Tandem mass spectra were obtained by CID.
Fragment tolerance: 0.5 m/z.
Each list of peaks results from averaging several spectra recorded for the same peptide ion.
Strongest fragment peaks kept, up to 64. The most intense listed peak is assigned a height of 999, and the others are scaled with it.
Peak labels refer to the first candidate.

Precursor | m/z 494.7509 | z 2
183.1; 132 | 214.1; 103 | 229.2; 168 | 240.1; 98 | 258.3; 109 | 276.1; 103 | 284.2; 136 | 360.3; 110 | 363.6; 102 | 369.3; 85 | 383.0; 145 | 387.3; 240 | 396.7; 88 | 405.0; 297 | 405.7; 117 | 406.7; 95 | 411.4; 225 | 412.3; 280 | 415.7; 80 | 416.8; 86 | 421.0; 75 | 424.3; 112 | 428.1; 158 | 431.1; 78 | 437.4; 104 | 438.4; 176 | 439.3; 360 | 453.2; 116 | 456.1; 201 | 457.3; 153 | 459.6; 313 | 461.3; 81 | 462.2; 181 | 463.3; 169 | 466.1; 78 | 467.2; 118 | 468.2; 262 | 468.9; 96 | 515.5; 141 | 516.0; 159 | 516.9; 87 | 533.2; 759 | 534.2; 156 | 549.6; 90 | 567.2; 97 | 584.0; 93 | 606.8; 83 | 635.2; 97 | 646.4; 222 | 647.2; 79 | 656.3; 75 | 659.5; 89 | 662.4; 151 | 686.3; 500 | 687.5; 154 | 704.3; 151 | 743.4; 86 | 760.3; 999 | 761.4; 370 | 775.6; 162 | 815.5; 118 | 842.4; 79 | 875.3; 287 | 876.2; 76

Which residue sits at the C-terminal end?
Lysine, written K.

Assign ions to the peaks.
- 276.1: y2
- 405.0: y3
- 533.2: y4
- 646.4: y5
- 760.3: y6
- 875.3: y7
- 229.2: b2
- 456.1: b4
- 842.4: b7
- 567.2: b5-NH3
- 534.2: y4 M+1
- 761.4: y6 M+1
- 876.2: y7 M+1

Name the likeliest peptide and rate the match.
LDNLQEEK (99%)

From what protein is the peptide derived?
Helicase sen1 (sen1, Q92355), residues 436 to 443.

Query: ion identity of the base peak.
The peak at m/z 760.3 is assigned to y6, which represents the last 6 residues (NLQEEK), charge 1+.